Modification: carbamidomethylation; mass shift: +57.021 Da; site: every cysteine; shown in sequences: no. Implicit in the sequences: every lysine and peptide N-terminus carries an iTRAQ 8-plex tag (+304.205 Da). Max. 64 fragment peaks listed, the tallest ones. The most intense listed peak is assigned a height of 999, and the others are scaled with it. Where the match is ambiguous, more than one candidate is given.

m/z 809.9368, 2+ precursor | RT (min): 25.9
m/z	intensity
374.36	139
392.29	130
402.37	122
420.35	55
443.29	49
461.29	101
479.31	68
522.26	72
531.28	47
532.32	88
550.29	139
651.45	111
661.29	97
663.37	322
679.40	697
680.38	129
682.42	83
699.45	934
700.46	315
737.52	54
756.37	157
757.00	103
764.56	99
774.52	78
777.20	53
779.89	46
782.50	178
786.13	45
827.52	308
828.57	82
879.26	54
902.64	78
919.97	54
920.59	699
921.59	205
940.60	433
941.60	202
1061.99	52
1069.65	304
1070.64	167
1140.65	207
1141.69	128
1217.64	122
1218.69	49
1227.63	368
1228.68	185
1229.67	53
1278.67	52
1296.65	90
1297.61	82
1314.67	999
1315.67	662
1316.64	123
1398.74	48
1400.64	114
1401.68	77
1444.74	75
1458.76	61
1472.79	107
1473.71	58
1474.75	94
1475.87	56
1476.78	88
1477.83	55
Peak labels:
  699.45 y_6
  920.59 b_6
  679.40 b_4
  940.60 y_8
  1227.63 y_11
  700.46 y_6 iso1
  827.52 y_7
  1069.65 y_9
  1140.65 y_10
  921.59 b_6 iso1
  941.60 y_8 iso1
  1228.68 y_11 iso1
  550.29 b_3
  392.29 b_1
  680.38 b_4 iso1
  1141.69 y_10 iso1
  1217.64 b_9
  402.37 y_3
  651.45 a_4
  461.29 b_2-H2O
  764.56 a_5
  661.29 b_4-H2O
  532.32 b_3-H2O
  682.42 y_6-NH3
  828.57 y_7 iso1
  774.52 b_5-H2O
  902.64 b_6-H2O
  1444.74 b_11
  522.26 a_3
  479.31 b_2
  1218.69 b_9 iso1
  531.28 y_4
Best candidate: SSAEIQPAEQVR, probability 99%
Modifications: only the fixed ones | Calculated monoisotopic mass: 1617.8629 Da | Precursor error: -2.4 ppm | Explained intensity: 61% | Bond coverage: 9 of 11 | Measured neutral mass: 1617.859 Da

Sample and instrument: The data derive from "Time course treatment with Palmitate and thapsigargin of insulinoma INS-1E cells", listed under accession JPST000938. The sample was sourced from Rattus rattus. The sample: material: INS-1E insulinoma cells; strain: INS-1E. The digestion used trypsin. Fragmentation: CID; instrument: LTQ Orbitrap Velos. Fragments were measured at unit resolution, so match them within 0.5 m/z.